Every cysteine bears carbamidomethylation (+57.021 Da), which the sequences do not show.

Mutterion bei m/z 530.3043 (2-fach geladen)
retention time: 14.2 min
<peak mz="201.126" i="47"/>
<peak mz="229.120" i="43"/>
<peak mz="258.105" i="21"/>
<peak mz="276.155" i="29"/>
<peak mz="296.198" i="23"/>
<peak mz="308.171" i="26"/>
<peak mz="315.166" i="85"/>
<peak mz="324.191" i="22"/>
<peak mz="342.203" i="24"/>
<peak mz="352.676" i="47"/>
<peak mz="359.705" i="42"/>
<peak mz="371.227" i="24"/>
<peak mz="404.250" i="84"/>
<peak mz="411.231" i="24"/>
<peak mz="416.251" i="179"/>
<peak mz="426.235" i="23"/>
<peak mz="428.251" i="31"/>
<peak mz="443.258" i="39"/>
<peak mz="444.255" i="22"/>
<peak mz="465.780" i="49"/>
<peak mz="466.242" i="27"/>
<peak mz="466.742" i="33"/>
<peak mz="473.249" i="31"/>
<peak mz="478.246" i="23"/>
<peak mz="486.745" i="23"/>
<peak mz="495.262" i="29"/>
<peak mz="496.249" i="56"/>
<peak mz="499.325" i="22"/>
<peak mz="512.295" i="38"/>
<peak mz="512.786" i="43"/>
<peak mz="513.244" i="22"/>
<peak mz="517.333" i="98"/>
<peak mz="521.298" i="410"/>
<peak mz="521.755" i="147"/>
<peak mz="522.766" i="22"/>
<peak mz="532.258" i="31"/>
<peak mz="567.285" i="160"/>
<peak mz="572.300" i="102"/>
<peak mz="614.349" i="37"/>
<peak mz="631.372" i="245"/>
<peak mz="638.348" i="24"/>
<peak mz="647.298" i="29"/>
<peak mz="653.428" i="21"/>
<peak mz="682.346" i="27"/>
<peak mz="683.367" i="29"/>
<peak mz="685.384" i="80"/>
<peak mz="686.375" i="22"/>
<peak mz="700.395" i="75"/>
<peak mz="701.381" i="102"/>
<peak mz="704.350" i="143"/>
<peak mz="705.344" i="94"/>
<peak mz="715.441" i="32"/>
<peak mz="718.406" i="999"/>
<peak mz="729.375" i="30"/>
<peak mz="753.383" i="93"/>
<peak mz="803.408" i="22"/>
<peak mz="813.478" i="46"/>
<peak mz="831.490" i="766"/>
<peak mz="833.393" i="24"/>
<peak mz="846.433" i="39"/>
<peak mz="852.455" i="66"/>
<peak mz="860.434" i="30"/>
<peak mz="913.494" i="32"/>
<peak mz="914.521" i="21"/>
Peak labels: y2 +EK (276.155); y3 +K (404.250); y4 +L (517.333); y5 +N (631.372); y6 +S (718.406); y6²⁺ (359.705); y7 +I (831.490); y7²⁺ (416.251); y8²⁺ +V (465.780); b2 +EV (229.120); b3 +I (342.203); b8 (913.494); y4-H2O (499.325); y5-NH3 (614.349); y6-H2O (700.395); y6-NH3 (701.381); y7-H2O (813.478); b3-H2O (324.191); b4-H2O (411.231); b6-H2O (638.348); a2 (201.126); prec-H2O²⁺ (521.298); int(ISN) (315.166); int(LKE) (371.227); int(ISNL) (428.251); int(SNLK) (443.258)
ID: EVISNLKEK (very strong, 99%)
Modified residues: none; Formula: C46H82N12O16; Precursor error: -2.9 ppm; Matched intensity: 67%; Cleavages seen: 8 of 8
Likely co-fragmented peptide: AHVAYISSGR (2+), giving b3 (308.171); y6 (682.346); y7 (753.383); y8 (852.455)

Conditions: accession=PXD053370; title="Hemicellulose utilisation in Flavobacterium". Source organism: Flavobacterium sp. F52. Cultures harvested at mid-late growth, lysed by boiling in LDS buffer, single SDS-PAGE gel band excised, reduced/alkylated, trypsin digested; nanoLC-ESI-MS/MS on Orbitrap Fusion, 60 min gradient, 25 cm column; MaxQuant LFQ. The digest was prepared with trypsin. Tandem mass spectra were obtained on Orbitrap Fusion.